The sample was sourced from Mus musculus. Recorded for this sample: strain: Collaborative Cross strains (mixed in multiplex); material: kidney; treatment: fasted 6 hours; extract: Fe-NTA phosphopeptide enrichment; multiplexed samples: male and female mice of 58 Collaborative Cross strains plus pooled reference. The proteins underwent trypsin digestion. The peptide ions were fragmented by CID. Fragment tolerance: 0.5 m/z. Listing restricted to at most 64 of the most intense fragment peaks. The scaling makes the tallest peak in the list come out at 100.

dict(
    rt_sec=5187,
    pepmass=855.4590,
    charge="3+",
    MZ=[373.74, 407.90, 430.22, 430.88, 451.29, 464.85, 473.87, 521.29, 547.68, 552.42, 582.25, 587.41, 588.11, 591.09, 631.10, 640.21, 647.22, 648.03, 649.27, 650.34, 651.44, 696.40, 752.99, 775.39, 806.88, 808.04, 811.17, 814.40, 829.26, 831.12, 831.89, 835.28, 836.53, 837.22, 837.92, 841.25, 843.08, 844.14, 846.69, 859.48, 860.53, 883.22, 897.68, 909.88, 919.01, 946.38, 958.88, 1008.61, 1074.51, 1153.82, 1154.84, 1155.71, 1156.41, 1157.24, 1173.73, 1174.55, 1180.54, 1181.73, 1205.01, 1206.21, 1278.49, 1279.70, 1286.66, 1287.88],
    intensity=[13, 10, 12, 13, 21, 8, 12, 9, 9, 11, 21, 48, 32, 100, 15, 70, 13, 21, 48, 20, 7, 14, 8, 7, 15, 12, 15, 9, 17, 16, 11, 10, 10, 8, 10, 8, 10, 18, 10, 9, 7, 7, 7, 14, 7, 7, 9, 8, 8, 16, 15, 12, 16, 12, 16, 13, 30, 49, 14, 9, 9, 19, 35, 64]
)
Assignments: 451.29 [y1] | 588.11 [y2] | 814.40 [y4] | 407.90 [y4^2] | 1181.73 [y7] | 1278.49 [y8] | 640.21 [y8^2] | 696.40 [y9^2] | 958.88 [y14^2] | 521.29 [b2] | 649.27 [b3] | 859.48 [b5] | 946.38 [b6] | 1074.51 [b7] | 1173.73 [b8] | 587.41 [b8^2] | 1286.66 [b9] | 883.22 [y5-98] | 841.25 [b5-18] | 1008.61 [b16-98^2] | 591.09 [y8-98^2 or y7^2] | 909.88 [y13^2 or y14-98^2] | 650.34 [b3 isotope] | 1174.55 [b8 isotope]
Rank 1: [TMTpro]-SEQPLSQVLPSLS[Phospho]PEHK[TMTpro] 0.95
Molecular formula: C98[13C]14H185N24[15N]4O37P
Calculated mass: 2563.3544 Da
Matched intensity: 51%
Bond coverage: 11 of 16
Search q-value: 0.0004
Measured neutral mass: 2563.355 Da
Order not shown by the fragments: S1-E2, P4-L5, S11-S13, P14-E15